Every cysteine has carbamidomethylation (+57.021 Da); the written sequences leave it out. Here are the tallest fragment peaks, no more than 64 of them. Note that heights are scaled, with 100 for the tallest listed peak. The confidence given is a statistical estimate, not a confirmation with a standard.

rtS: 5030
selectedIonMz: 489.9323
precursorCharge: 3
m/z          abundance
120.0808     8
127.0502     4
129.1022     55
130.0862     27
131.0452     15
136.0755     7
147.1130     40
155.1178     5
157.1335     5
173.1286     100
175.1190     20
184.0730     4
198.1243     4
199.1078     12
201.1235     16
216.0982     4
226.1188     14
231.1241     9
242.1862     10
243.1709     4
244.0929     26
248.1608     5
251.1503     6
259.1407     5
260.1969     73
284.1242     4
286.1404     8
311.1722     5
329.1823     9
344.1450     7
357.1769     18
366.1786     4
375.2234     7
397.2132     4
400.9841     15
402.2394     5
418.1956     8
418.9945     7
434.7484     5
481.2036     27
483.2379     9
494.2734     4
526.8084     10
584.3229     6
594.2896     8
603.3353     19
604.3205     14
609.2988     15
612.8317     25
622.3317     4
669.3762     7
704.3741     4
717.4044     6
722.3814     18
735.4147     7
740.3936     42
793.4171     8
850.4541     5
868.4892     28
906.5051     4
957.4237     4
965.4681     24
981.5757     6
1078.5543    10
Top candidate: [Carbamyl]-SLGDAIKHLDDLK
P(correct): 0.99
Other possibilities: none
Formula: C63H106N18O22; Mass error: +1.5 ppm; Share of listed intensity explained: 58%; Backbone bonds with an ion: 11 of 12; Residues the ladder does not order: L9-D10
Matched peaks:
129.10 y1-H2O
130.09 y1-NH3
131.05 b1
147.11 y1
226.12 b2-H2O
242.19 y2-H2O
243.17 y2-NH3
244.09 internal GDA
251.15 internal HL
260.20 y2
286.14 internal LGD
344.15 internal LDD
357.18 internal LGDA
366.18 internal HLD
375.22 y3
434.75 y7++
481.20 internal HLDD
494.27 internal KHLD
526.81 y9++
584.32 y10++
603.34 y5
604.32 y11-NH3++
612.83 y11++
669.38 y12++
722.38 y6-H2O
740.39 y6
868.49 y7
981.58 y8

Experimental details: Sample source (organism): Homo sapiens. Recorded for this sample: clinical group: histologically normal; time: fetal; material: liver; extract: basic reversed-phase peptide fractionation; method: basic reversed-phase fractionation, LTQ Orbitrap Elite; fraction: 11. Acquired with HCD fragmentation.